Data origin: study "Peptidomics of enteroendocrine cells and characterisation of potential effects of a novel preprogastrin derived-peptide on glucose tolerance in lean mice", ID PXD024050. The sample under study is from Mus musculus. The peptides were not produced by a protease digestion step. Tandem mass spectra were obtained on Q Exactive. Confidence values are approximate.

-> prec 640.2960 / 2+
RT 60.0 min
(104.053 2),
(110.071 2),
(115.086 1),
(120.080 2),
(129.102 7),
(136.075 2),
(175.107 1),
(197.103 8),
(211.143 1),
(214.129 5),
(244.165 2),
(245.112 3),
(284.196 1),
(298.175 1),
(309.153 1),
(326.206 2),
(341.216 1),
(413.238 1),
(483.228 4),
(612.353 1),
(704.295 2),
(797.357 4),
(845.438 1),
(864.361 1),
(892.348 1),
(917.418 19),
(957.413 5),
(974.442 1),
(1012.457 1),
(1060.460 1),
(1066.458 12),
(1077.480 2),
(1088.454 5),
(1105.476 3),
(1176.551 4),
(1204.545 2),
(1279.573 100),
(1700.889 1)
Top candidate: GRPGDRYDGMVG - 99%
PTMs: none
Formula: C52H82N18O18S
Precursor error: -0.1 ppm
Matched intensity: 84%
Backbone bonds with an ion: 6 of 11
Protein: Heterogeneous nuclear ribonucleoprotein K (Hnrnpk, P61979)
Location: 327-338
Order not fixed by the main ion series: G1-R2, P3-D5, R6-D8
Annotation:
(104.053 2) imm(M),
(110.071 2) unknown,
(115.086 1) unknown,
(120.080 2) unknown,
(129.102 7) unknown,
(136.075 2) imm(Y),
(175.107 1) y(2),
(197.103 8) b(2)-17,
(211.143 1) unknown,
(214.129 5) b(2),
(244.165 2) unknown,
(245.112 3) unknown,
(284.196 1) unknown,
(298.175 1) unknown,
(309.153 1) unknown,
(326.206 2) unknown,
(341.216 1) unknown,
(413.238 1) unknown,
(483.228 4) b(5),
(612.353 1) unknown,
(704.295 2) PGDRYD internal,
(797.357 4) y(7),
(845.438 1) unknown,
(864.361 1) unknown,
(892.348 1) unknown,
(917.418 19) b(8),
(957.413 5) b(9)-17,
(974.442 1) b(9),
(1012.457 1) unknown,
(1060.460 1) unknown,
(1066.458 12) y(10),
(1077.480 2) a(10),
(1088.454 5) b(10)-17,
(1105.476 3) b(10),
(1176.551 4) a(11),
(1204.545 2) b(11),
(1279.573 100) prec,
(1700.889 1) unknown